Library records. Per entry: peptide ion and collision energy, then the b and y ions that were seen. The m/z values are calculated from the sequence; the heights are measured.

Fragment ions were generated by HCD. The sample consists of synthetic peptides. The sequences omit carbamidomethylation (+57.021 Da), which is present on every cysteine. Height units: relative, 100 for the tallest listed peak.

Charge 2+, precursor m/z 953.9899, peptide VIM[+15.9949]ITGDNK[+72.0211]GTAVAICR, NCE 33
175.119 19 y1
213.160 36 b2
360.195 100 b3
473.279 7 b4
574.327 5 b5
847.445 13 y8
1060.534 2 b9
1117.556 2 b10
1333.653 16 y12

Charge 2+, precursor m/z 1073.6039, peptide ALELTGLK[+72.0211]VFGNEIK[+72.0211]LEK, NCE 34
147.113 17 y1
185.128 81 b2
276.155 16 y2
314.171 65 b3
389.239 28 y3
427.255 13 b4
528.303 10 b5
585.324 22 b6
589.356 90 y4
698.408 12 b7
702.440 30 y5
831.482 15 y6
898.524 7 b8
945.525 18 y7
997.593 3 b9
1002.547 71 y8
1149.615 100 y9
1248.683 75 y10
1448.800 48 y11
1561.884 10 y12
1618.905 34 y13
1719.953 17 y14

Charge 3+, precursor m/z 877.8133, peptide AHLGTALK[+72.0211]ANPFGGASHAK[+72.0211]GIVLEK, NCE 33
147.113 28 y1
209.103 100 b2
276.150 19 b6^2
276.155 19 y2
322.187 42 b3
379.209 6 b4
389.239 24 y3
432.751 6 b8^2
480.257 8 b5
488.308 12 y4
533.816 6 y9^2
551.294 12 b6
573.817 7 b11^2
577.332 5 y10^2
658.413 12 y6
664.378 14 b7
669.872 5 y13^2
791.933 24 y15^2
848.954 6 y16^2
858.529 14 y7
864.494 21 b8
884.473 4 y17^2
929.567 11 y8
935.531 12 b9
1016.024 6 b20^2
1049.574 20 b10
1072.566 5 b21^2
1153.658 8 y10
1212.168 7 y23^2
1281.716 6 y12
1338.738 19 y13
1485.806 6 y14
1582.859 24 y15
1696.902 8 y16
1767.939 8 y17

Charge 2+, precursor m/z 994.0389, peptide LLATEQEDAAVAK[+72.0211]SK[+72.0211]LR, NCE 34
175.119 31 y1
227.175 44 b2
288.203 7 y2
298.213 15 b3
399.260 6 b4
488.319 9 y3
575.351 36 y4
775.467 35 y5
846.504 100 y6
900.431 3 b8
945.573 57 y7
1016.610 57 y8
1087.647 56 y9
1202.674 63 y10
1331.717 50 y11
1459.775 36 y12
1588.818 27 y13
1689.865 9 y14
1760.902 7 y15

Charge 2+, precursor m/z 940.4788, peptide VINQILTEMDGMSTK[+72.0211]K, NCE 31
147.113 100 y1
213.160 66 b2
327.203 60 b3
347.229 46 y2
448.277 38 y3
455.261 33 b4
535.309 82 y4
568.345 57 b5
666.349 6 y5
713.352 13 y12^2
723.371 53 y6
777.381 29 y13^2
838.398 68 y7
969.438 77 y8
1199.528 58 y10
1312.612 90 y11
1345.649 17 b12
1425.696 42 y12

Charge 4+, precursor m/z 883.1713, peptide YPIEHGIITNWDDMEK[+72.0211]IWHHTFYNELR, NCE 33
175.119 81 y1
261.123 16 b2
288.203 47 y2
462.253 8 b8^2
540.267 16 y8^2
608.797 20 y9^2
694.352 21 y5
701.836 23 y10^2
758.378 16 y11^2
841.420 37 y6
858.436 52 y12^2
922.958 52 y13^2
942.468 72 y7
988.478 22 y14^2
1024.546 17 b9
1045.991 65 y15^2
1079.527 100 y8
1103.505 93 y16^2
1138.589 59 b10
1196.544 33 y17^2
1216.586 68 y9
1253.566 13 y18^2
1402.665 60 y10
1515.749 13 y11

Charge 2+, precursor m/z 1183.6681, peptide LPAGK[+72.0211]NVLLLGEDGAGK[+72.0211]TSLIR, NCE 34
175.119 31 y1
211.144 15 b2
282.181 12 b3
288.203 6 y2
339.203 9 b4
488.319 7 y4
539.319 14 b5
589.367 10 y5
653.362 23 b6
752.430 39 b7
846.504 6 y7
865.514 21 b8
917.541 5 y8
974.563 92 y9
978.598 8 b9
1089.590 24 y10
1218.632 11 y11
1275.654 100 y12
1388.738 72 y13
1501.822 55 y14
1614.906 54 y15
1713.974 12 y16
1828.017 9 y17

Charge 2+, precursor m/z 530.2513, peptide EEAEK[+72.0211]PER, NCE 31
175.119 27 y1
259.092 11 b2
301.169 6 y4^2
304.162 5 y2
330.130 2 b3
365.690 3 y5^2
401.209 100 y6^2
401.214 100 y3
459.172 3 b4
601.330 32 y4
659.288 1 b5
730.373 23 y5
801.410 30 y6
930.453 2 y7